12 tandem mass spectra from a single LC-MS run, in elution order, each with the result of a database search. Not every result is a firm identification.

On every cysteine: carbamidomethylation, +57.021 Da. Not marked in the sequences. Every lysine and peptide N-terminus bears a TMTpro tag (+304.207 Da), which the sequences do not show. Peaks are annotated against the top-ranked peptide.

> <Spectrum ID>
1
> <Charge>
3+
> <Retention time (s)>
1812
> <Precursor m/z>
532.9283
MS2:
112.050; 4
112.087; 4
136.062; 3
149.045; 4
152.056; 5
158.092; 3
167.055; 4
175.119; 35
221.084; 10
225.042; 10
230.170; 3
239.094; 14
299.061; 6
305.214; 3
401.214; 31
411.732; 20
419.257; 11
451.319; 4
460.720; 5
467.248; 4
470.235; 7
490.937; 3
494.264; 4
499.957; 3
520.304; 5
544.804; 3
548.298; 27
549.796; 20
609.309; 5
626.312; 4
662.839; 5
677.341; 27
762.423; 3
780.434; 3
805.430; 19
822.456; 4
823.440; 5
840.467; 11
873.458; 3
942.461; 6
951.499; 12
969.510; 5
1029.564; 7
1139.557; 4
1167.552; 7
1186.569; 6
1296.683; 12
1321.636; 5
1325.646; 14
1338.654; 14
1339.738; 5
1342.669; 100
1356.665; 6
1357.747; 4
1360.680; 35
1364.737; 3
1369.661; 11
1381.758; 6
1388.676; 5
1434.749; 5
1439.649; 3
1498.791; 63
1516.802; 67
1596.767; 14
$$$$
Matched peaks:
175.119: y1 +R
401.214: y3 +PE
460.720: y7^2
419.257: b1 +N
548.298: b2 +E
677.341: b3 +E
873.458: b5 +PV
1029.564: b6 +R
158.092: y1-17
470.235: y4-98
822.456: y7-98
411.732: y7-98^2
951.499: y8-98
549.796: b7-98^2
662.839: b9-98^2
520.304: a2
1596.767: p
112.087: imm(R-17)
305.214: whole tag
Top candidate: NEEPVRS[Phospho]PER
Match probability: 0.99
Modified residues: phosphorylation on S7
Precursor mass error: +0.1 ppm
Matched intensity: 32%
Protein match: SWI/SNF complex subunit SMARCC1 (Smarcc1, P97496)
Organism: Mus musculus

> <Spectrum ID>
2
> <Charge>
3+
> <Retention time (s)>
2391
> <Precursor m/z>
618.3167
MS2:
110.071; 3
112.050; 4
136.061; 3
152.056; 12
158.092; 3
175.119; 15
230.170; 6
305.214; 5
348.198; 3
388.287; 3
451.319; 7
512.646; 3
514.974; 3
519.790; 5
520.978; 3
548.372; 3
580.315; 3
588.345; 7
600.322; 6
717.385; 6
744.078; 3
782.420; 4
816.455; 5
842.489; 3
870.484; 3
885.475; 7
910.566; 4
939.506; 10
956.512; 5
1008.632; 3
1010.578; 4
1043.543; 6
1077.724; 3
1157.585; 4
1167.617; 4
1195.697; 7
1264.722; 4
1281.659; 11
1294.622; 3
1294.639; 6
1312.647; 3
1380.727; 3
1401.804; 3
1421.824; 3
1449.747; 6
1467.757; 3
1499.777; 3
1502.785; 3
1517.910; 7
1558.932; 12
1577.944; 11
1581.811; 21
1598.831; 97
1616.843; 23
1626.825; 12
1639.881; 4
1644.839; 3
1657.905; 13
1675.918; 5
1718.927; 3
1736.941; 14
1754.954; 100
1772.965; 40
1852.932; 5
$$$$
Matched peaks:
175.119: y1 +R
588.345: y5
717.385: y6 +E
816.455: y7 +V
870.484: b5
158.092: y1-17
885.475: y8-98
956.512: y9-98
1043.543: y10-98
1157.585: y11-98
1294.639: y12-98
348.198: b3-17^2
782.420: b4-17
939.506: b6-98
519.790: b7-98^2
1167.617: b8-98
1281.659: b9-98
1380.727: b10-98
1467.757: b11-98
842.489: a5
1852.932: p
110.071: imm(H)
305.214: whole tag
Top candidate: RHNSAS[Phospho]VENVSLR
Match probability: 0.99
Modified residues: phosphorylation on S6
Precursor mass error: +0.3 ppm
Matched intensity: 21%
Protein match: Insulin receptor substrate 2 (Irs2, P81122)
Organism: Mus musculus

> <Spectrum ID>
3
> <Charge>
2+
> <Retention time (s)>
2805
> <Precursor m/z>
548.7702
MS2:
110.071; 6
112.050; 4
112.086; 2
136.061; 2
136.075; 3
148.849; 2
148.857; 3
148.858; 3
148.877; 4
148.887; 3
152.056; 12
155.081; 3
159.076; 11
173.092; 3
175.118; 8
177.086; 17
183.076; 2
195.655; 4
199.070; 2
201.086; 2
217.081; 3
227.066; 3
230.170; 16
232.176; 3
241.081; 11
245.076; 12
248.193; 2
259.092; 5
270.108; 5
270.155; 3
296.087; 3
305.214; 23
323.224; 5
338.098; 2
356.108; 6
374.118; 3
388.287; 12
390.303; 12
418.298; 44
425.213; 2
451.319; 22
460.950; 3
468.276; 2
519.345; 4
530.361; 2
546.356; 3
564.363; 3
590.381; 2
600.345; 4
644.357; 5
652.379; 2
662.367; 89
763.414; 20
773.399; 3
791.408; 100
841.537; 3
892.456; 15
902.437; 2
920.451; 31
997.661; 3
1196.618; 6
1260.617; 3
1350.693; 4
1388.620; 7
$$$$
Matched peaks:
177.086: y2 +AS
418.298: b1 +I
662.367: b3 +ED
791.408: b4 +E
920.451: b5 +E
159.076: y2-18
644.357: b3-18
773.399: b4-18
902.437: b5-18
390.303: a1
519.345: a2
763.414: a4
892.456: a5
173.092: internal EA-28
183.076: internal EA-18
201.086: internal EA
217.081: internal ED-28
227.066: internal ED-18
241.081: internal EE-18
245.076: internal ED
259.092: internal EE
356.108: internal EDE-18
374.118: internal EDE
305.214: whole tag
Top candidate: IEDEEAS
Match probability: 0.90
Modified residues: only the fixed ones
Precursor mass error: +0.2 ppm
Matched intensity: 70%
Protein match: Proliferating cell nuclear antigen (Pcna, P17918)
Organism: Mus musculus

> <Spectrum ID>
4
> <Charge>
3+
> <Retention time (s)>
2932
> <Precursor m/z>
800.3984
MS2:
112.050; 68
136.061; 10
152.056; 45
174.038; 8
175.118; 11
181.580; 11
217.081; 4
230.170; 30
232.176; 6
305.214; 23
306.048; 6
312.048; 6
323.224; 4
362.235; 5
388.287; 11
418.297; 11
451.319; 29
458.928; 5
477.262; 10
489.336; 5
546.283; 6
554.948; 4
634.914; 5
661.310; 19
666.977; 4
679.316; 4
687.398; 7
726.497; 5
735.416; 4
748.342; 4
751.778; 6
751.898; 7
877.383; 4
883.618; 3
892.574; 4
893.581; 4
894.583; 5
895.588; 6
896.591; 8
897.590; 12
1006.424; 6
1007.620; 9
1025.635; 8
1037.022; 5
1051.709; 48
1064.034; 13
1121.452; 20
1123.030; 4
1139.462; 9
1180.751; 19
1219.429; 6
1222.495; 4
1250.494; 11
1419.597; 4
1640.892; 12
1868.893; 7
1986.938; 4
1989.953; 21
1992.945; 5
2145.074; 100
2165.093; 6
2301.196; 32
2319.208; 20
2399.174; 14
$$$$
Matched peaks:
451.319: y1 +K
883.618: y2 +K
1051.709: y4 +PA
1180.751: y5 +E
1640.892: y9
362.235: b1 +G
477.262: b2 +D
1219.429: b8
546.283: b3-98
661.310: b4-98
748.342: b5-98
877.383: b6-98
1006.424: b7-98
1121.452: b8-98
1250.494: b9-98
2399.174: p
305.214: whole tag
Top candidate: GDS[Phospho]DSEEDEPAKK
Match probability: 0.55
Close rivals: GDSDS[Phospho]EEDEPAKK, probability 0.40
Localization is not certain.
Protein match: Papillary Renal Cell carcinoma (Translocation-associated) (Prcc, Q9EQC8)
Organism: Mus musculus

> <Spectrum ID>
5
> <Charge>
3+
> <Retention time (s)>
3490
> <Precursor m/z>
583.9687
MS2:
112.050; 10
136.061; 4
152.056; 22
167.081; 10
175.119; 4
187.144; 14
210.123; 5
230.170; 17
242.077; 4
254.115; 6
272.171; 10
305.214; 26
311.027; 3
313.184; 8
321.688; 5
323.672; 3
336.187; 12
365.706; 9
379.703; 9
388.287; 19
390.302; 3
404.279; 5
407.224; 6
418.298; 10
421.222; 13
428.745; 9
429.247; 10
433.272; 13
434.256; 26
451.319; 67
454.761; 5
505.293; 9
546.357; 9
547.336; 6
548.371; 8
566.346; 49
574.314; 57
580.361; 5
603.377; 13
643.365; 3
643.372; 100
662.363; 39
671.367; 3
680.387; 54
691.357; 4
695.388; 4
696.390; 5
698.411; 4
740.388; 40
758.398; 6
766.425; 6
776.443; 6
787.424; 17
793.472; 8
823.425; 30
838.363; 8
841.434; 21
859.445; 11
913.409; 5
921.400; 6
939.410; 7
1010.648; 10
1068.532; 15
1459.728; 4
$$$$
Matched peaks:
451.319: y1 +K
566.346: y2 +D
680.387: y3 +N
793.472: y4 +L
434.256: b1 +E
505.293: b2 +A
776.443: y4-17
574.314: b3-98
671.367: b4-98
758.398: b5-98
838.363: b5-18
859.445: b6-98
939.410: b6-18
305.214: whole tag
Top candidate: EAS[Phospho]PSTLNDK
Match probability: 0.99
Modified residues: phosphorylation on S3
Precursor mass error: -0.0 ppm
Matched intensity: 36%
Protein match: Ataxin-1 (Atxn1, P54254)
Organism: Mus musculus

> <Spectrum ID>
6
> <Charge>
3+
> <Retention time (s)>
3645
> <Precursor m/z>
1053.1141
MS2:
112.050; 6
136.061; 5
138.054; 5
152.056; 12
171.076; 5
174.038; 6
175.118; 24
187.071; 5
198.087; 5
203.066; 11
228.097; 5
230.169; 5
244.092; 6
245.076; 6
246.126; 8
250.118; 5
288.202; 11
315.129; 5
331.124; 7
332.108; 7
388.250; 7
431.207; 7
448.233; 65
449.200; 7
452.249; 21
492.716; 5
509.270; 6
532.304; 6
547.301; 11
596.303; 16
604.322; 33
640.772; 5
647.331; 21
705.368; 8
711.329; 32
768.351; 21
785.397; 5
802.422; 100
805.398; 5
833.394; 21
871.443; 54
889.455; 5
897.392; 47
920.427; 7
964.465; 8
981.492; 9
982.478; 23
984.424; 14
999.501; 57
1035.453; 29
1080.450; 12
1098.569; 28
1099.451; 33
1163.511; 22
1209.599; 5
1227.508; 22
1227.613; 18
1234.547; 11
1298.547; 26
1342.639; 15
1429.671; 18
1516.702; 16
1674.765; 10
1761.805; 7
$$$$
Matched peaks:
175.118: y1 +R
288.202: y2 +L
448.233: y3 +C
547.301: y4 +V
604.322: y5 +G
705.368: y6 +T
802.422: y7 +P
452.249: b1 +M[Oxidation]
509.270: b2 +G
596.303: b3 +S
711.329: b4 +D
768.351: b5 +G
897.392: b6 +E
984.424: b7 +S
1099.451: b8 +D
1227.508: b9 +Q
1298.547: b10 +A
431.207: y3-17
785.397: y7-17
871.443: y8-98
999.501: y9-98
1080.450: y9-17
1098.569: y10-98
1227.613: y11-98
1342.639: y12-98
1429.671: y13-98
1516.702: y14-98
1674.765: y16-98
1761.805: y17-98
532.304: b3-64
647.331: b4-64
833.394: b6-64
920.427: b7-64
1035.453: b8-64
1163.511: b9-64
1234.547: b10-64
187.071: internal GE
203.066: internal SD
244.092: internal DQ
245.076: internal DE
315.129: internal DQA
331.124: internal SDQ
332.108: internal ESD
Top candidate: M[Oxidation]GSDGESDQASGTSSDEVQS[Phospho]PTGVCLR
Match probability: 0.99
Modified residues: oxidation on M1 and phosphorylation on S20
Precursor mass error: +0.6 ppm
Matched intensity: 86%
Protein match: Cyclin-dependent kinase 17 (Cdk17, Q8K0D0)
Organism: Mus musculus

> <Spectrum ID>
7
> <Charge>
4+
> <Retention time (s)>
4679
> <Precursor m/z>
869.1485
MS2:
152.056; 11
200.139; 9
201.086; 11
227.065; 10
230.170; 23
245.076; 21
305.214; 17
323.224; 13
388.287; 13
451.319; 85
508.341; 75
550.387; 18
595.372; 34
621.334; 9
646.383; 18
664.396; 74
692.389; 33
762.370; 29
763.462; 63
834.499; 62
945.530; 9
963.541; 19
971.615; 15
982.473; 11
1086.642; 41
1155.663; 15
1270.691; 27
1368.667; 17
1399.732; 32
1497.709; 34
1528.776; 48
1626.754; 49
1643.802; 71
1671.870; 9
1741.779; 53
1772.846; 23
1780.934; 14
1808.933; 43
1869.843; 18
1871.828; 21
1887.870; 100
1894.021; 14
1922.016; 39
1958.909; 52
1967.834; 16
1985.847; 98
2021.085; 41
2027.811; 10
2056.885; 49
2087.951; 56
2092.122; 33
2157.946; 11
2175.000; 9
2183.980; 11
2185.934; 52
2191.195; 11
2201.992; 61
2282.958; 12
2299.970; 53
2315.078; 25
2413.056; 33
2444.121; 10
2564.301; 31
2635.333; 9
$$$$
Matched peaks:
451.319: y1 +K
508.341: y2 +G
595.372: y3 +S
762.370: y4 +S[Phospho]
971.615: b3 +SKF
1086.642: b4 +D
1368.667: b6 +S[Phospho]D
1497.709: b7 +E
1626.754: b8 +E
1741.779: b9 +D
1985.847: b11 +ED
2056.885: b12 +A
2185.934: b13 +E
2299.970: b14 +N
2413.056: b15 +L
664.396: y4-98
763.462: y5-98
834.499: y6-98
963.541: y7-98
1155.663: b5-98
1270.691: b6-98
1399.732: b7-98
1528.776: b8-98
1643.802: b9-98
1772.846: b10-98
1887.870: b11-98
1967.834: b11-18
1958.909: b12-98
2087.951: b13-98
2201.992: b14-98
2282.958: b14-17
2315.078: b15-98
2444.121: b16-98
2157.946: a13
201.086: internal AE
227.065: internal DE-18
245.076: internal DE
305.214: whole tag
Top candidate: SKFDS[Phospho]DEEDEDAENLEAVS[Phospho]SGK
Match probability: 0.95
Modified residues: phosphorylation on S5 and phosphorylation on S19
Precursor mass error: +0.6 ppm
Matched intensity: 76%
Protein match: Arginine/serine-rich protein PNISR (Pnisr, A2AJT4)
Organism: Mus musculus

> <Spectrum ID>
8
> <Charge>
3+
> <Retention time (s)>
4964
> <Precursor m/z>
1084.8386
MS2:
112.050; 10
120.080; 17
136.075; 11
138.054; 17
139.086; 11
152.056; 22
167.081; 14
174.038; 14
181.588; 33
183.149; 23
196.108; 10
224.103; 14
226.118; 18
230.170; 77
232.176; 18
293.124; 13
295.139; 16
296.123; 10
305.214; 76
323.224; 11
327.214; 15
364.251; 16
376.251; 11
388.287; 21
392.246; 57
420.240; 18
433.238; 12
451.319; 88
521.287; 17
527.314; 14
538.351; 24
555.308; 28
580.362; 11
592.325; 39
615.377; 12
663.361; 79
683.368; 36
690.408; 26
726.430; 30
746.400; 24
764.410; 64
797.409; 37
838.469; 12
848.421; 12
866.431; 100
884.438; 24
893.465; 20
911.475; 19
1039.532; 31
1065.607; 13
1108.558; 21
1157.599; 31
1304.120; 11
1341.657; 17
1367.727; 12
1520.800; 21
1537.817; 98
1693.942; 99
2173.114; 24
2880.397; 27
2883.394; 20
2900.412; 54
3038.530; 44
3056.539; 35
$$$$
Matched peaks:
451.319: y1 +K
580.362: y2 +E
1157.599: y7
1367.727: y9 +PL
1693.942: y12 +GIR
392.246: b1 +S
555.308: b2 +Y
683.368: b3 +Q
797.409: b4 +N
884.438: b5 +S
838.469: y12-18^2
866.431: b5-18
364.251: a1
527.314: a2
327.214: internal GIR
136.075: imm(Y)
305.214: whole tag
Top candidate: SYQNSPS[Phospho]S[Phospho]EDGIRPLPEYSTEK
Match probability: 0.40
Close rivals: SYQNS[Phospho]PSS[Phospho]EDGIRPLPEYSTEK, probability 0.20; SYQNS[Phospho]PS[Phospho]SEDGIRPLPEYSTEK, probability 0.15; none of these, probability 0.25
Localization is not certain.

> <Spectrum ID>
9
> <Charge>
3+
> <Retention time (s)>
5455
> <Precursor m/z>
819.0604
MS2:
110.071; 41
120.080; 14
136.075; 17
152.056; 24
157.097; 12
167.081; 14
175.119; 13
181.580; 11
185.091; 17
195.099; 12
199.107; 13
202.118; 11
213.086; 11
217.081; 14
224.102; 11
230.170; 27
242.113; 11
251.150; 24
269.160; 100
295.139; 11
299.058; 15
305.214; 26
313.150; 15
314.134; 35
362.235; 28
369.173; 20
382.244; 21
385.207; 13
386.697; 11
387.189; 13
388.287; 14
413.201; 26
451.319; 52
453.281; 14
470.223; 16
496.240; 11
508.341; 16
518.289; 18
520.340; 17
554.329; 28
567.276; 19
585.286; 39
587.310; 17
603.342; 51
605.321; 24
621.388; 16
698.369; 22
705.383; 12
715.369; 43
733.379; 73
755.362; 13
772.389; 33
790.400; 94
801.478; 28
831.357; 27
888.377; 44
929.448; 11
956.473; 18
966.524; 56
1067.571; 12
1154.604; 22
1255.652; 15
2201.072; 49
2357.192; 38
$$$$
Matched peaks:
269.160: y2 +HL
382.244: y3 +I
453.281: y4 +A
554.329: y5 +T
966.524: y9
1067.571: y10 +T
1154.604: y11 +S
1255.652: y12 +T
362.235: b1 +G
831.357: b5
888.377: b6 +G
251.150: y2-18
518.289: b3-98
605.321: b4-98
733.379: b5-98
790.400: b6-98
224.102: internal GPS-18
242.113: internal GPS
295.139: internal PSQ-18
313.150: internal PSQ
314.134: internal PTD
387.189: internal TSTP
413.201: internal PTDV
585.286: internal PTDVTA
110.071: imm(H)
305.214: whole tag
Top candidate: GSS[Phospho]SQGPSQTSTPTDVTAIHL
Match probability: 0.50
Close rivals: GS[Phospho]SSQGPSQTSTPTDVTAIHL, probability 0.30; GSSS[Phospho]QGPSQTSTPTDVTAIHL, probability 0.20
Localization is not certain.
Protein match: G1/S-specific cyclin-D3 (Ccnd3, P30282)
Organism: Mus musculus

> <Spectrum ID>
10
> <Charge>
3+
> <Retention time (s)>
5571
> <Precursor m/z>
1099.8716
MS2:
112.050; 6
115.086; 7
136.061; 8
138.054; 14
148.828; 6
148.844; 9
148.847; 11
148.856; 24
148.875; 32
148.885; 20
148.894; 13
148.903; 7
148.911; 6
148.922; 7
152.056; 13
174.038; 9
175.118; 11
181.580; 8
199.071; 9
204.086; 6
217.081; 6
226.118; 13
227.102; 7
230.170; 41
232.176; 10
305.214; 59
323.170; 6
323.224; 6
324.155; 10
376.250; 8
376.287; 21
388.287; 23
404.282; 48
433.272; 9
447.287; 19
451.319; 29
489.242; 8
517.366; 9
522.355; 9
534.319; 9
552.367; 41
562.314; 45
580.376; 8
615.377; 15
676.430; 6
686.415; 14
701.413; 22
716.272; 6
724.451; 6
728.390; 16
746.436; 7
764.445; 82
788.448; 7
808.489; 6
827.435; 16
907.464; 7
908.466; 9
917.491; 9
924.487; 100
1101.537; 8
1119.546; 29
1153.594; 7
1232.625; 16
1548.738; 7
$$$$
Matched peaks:
451.319: y1 +K
552.367: y2 +T
764.445: y4 +PD
404.282: b1 +V
517.366: b2 +I
746.436: y4-18
701.413: b4-98
788.448: b5-98
917.491: b6-98
1119.546: b8-98
1232.625: b9-98
376.287: a1
808.489: internal VEFK
305.214: whole tag
Top candidate: VIS[Phospho]DSESDIGGS[Phospho]DVEFKPDTK
Match probability: 0.55
Close rivals: VISDS[Phospho]ESDIGGS[Phospho]DVEFKPDTK, probability 0.35; VISDSES[Phospho]DIGGS[Phospho]DVEFKPDTK, probability 0.10
Localization is not certain.
Protein match: DNA mismatch repair protein Msh6 (Msh6, P54276)
Organism: Mus musculus

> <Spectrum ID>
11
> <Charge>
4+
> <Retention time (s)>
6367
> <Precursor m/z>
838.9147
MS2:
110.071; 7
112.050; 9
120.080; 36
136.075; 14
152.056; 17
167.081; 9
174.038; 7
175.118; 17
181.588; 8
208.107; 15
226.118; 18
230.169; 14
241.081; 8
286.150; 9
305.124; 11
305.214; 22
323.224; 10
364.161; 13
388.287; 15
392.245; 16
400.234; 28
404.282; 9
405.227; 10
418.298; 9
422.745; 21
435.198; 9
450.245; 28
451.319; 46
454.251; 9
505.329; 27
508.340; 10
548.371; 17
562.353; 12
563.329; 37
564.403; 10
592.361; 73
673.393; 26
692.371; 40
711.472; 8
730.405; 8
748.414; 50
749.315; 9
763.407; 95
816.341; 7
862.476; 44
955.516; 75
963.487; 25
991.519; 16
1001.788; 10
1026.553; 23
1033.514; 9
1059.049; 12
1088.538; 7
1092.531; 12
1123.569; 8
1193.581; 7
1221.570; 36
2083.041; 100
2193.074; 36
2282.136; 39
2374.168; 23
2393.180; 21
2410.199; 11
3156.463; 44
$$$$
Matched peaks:
175.118: y1 +R
450.245: y3 +FQ
563.329: y4 +L
692.371: y5 +E
763.407: y6 +A
862.476: y7 +V
991.519: y8 +E
2083.041: y18
2282.136: y20 +AQ
2410.199: y21 +Q
392.245: b1 +S
505.329: b2 +L
592.361: b3 +S
286.150: y2-17
1033.514: y18-17^2
2193.074: y19-18
748.414: b5-98
2393.180: b20-98
226.118: internal PQ
120.080: imm(F)
305.214: whole tag
Top candidate: SLSSS[Phospho]PQAQPPRPAELSDEEVAELFQR
Match probability: 0.65
Close rivals: SLSS[Phospho]SPQAQPPRPAELSDEEVAELFQR, probability 0.35
Localization is not certain.
Protein match: GRIP1-associated protein 1 (Gripap1, Q8VD04)
Organism: Mus musculus

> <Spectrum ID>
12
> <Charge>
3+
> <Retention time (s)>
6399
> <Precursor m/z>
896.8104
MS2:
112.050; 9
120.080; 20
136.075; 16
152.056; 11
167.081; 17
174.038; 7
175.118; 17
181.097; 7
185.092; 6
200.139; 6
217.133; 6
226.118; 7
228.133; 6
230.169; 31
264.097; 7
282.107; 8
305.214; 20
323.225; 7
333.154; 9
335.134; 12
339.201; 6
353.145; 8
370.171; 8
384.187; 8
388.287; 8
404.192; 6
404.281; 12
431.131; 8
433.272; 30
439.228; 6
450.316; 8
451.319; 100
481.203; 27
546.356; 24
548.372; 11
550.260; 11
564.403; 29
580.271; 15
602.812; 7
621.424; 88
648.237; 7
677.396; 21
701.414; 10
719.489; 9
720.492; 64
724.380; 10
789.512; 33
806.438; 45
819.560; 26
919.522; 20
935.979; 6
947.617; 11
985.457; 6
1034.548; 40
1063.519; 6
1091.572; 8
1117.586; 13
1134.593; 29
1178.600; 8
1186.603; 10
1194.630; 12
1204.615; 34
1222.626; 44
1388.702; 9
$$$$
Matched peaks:
451.319: y1 +K
564.403: y2 +L
621.424: y3 +G
720.492: y4 +V
819.560: y5 +V
947.617: y6 +Q
433.272: b1 +Q
546.356: b2 +L
677.396: b3 +M
806.438: b4 +E
919.522: b5 +L
1034.548: b6 +D
1222.626: b8 +TS
1063.519: y17-17^2
1117.586: b7-18
1204.615: b8-18
1388.702: b10-98
1194.630: a8
167.081: internal SP-18
185.092: internal SP
200.139: internal QV-28
228.133: internal QV
384.187: internal PSAQ
648.237: internal PS[Phospho]PSAQ
305.214: whole tag
Top candidate: QLMELDTSPS[Phospho]PSAQVVGLK
Match probability: 0.45
Close rivals: QLMELDTS[Phospho]PSPSAQVVGLK, probability 0.30; QLMELDTSPSPS[Phospho]AQVVGLK, probability 0.10; QLMELDT[Phospho]SPSPSAQVVGLK, probability 0.10
Localization is not certain.

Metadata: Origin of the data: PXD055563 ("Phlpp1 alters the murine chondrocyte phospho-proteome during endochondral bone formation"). Origin (species): Mus musculus. Sample conditions: material: chondrocytes; extract: phosphopeptide enriched (Fe-NTA); fraction: 01. The digest was prepared with trypsin. The measurements were made on Orbitrap Fusion Lumos.